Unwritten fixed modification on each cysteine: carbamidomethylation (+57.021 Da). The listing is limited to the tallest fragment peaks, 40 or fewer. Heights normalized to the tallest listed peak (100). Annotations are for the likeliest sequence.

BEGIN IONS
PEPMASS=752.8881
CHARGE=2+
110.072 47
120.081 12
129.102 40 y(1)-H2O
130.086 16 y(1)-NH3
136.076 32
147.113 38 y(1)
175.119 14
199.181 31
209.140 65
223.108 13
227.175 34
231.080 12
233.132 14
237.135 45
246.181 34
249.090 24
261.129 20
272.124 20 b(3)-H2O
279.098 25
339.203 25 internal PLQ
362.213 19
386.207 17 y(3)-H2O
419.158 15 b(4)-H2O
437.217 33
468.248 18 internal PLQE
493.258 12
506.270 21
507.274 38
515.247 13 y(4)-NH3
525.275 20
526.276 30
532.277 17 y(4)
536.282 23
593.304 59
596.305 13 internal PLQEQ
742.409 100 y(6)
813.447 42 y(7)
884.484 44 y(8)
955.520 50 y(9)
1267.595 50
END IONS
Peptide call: TSTM[Oxidation]LAAAPLQEQK (0.90)
Error: +0.9 ppm
Intensity explained: 39%
Neutral mass: 1503.762 Da
Residues whose order the peaks leave open: T1-L5, P9-L10, Q11-Q13

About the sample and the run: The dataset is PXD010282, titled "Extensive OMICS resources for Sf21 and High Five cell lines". The study covers Spodoptera frugiperda and Trichoplusia ni. Recorded for this sample: strain: Sf21; material: cells; extract: tryptic peptides, high pH reversed-phase prefractionated; method: MaxQuant Andromeda peak list, HCD FTMS. Digestion enzyme: trypsin. Fragment m/z values are singly charged equivalents where a charge could be assigned, and as recorded otherwise.